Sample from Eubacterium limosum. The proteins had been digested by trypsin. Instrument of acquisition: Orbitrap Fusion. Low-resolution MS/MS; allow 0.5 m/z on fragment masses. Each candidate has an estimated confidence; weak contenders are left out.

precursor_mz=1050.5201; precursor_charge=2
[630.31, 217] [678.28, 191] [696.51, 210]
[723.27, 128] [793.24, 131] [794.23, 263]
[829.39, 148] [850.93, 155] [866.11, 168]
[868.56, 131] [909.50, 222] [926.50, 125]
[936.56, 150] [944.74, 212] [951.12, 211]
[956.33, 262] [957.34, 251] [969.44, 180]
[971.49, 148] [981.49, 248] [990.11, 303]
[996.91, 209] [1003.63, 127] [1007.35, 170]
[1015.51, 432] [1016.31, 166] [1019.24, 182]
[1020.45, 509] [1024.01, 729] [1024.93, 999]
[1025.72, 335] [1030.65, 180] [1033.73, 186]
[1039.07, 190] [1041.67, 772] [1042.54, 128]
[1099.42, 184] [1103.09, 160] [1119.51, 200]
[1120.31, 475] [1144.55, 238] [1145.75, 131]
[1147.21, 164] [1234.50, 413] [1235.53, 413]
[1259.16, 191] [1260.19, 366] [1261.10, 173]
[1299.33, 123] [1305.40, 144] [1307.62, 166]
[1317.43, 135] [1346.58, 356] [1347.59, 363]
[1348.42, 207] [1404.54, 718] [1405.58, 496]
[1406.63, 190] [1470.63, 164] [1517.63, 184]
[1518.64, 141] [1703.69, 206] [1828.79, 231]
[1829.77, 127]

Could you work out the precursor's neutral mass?
2099.026 Da [(m/z − 1.00728) × 2].

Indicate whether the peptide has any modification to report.
Negative.

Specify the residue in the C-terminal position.
R = arginine.

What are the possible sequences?
VLAIGEIGLDYYYDDGAPR (near certain, 99%)

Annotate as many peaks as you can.
- 630.31: y6+
- 793.24: y7+
- 956.33: y8+
- 1119.51: y9+
- 1234.50: y10+
- 1347.59: y11+
- 1404.54: y12+
- 1517.63: y13+
- 1703.69: y15+
- 696.51: b7+
- 981.49: b10+
- 1144.55: b11+
- 1307.62: b12+
- 1470.63: b13+
- 1828.79: b17+
- 678.28: b7-H2O+
- 1041.67: p-H2O++
- 1348.42: y11+ iso1
- 1405.58: y12+ iso1
- 1518.64: y13+ iso1
- 1829.77: b17+ iso1